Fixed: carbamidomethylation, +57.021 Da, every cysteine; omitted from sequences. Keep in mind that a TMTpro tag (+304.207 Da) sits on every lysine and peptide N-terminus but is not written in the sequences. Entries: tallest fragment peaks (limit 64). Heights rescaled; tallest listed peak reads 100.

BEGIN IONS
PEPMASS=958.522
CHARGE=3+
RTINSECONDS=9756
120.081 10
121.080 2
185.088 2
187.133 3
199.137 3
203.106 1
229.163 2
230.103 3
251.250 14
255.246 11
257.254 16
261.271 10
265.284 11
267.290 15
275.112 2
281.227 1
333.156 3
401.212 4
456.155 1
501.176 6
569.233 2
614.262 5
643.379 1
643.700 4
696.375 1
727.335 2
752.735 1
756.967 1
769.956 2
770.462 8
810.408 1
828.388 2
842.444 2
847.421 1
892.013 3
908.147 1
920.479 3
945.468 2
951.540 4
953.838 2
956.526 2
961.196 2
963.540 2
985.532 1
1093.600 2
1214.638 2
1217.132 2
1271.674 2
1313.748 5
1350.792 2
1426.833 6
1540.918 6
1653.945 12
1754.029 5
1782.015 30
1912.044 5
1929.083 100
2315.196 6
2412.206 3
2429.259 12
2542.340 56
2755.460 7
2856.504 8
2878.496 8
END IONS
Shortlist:
1) ALSQERPQVLLNQFPCENLLTV	fairly confident
Modifications: only the fixed ones
Elemental formula: C121[13C]7H210N32[15N]2O38S
Theoretical neutral mass: 2872.5442 Da
Share of listed intensity explained: 60%
Protein: Tubulin tyrosine ligase-like family, member 12 (Ttll12, G3HXU0)
Protein positions: 357-378
Order not fixed by the main ion series: A1-V9, P15-E17, L20-V22
What each peak is:
- 120.08: imm. F
- 501.18: PCEN internal
- 614.26: PCENL internal
- 770.46: b11^2
- 945.47: y8
- 956.53: b14-17^2
- 1271.67: b19^2
- 1313.75: b9
- 1426.83: b10
- 1653.95: b12
- 1754.03: a13
- 1782.02: b13
- 1912.04: b14-17
- 1929.08: b14
- 2315.20: b17
- 2412.21: b18-17
- 2429.26: b18
- 2542.34: b19

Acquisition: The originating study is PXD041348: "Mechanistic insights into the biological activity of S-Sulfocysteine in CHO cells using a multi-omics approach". Species of origin: Cricetulus griseus. The sample: run type: fraction series; strain: CHO-K1 GS; material: cells; extract: tryptic peptides, high pH reversed-phase fraction; fraction: fraction 3. Proteolytic enzyme: trypsin. Instrument = timsTOF Pro.